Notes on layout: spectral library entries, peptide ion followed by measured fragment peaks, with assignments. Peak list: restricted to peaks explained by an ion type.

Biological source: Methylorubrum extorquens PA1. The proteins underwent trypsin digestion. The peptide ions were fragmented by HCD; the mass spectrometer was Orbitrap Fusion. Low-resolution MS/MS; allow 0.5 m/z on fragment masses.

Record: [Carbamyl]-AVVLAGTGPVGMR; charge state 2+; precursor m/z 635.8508
115.04 31 b_1
175.13 97 y_1
214.07 976 b_2
285.14 110 a_3
313.26 999 b_3
363.20 113 y_3
426.34 728 b_4
427.27 28 b_4+i
497.39 148 b_5
498.26 33 b_5+i
542.26 25 y_5-NH3
554.41 31 b_6
559.41 216 y_5
560.56 43 y_5+i
599.30 47 y_6-NH3
616.44 442 y_6
655.44 24 b_7
699.56 32 y_7-H2O
717.51 121 y_7
774.54 991 y_8
775.58 146 y_8+i
827.56 65 y_9-H2O
845.66 609 y_9
846.62 64 y_9+i
940.58 39 y_10-H2O
958.66 219 y_10
959.64 89 y_10+i
Estimated confidence: 90%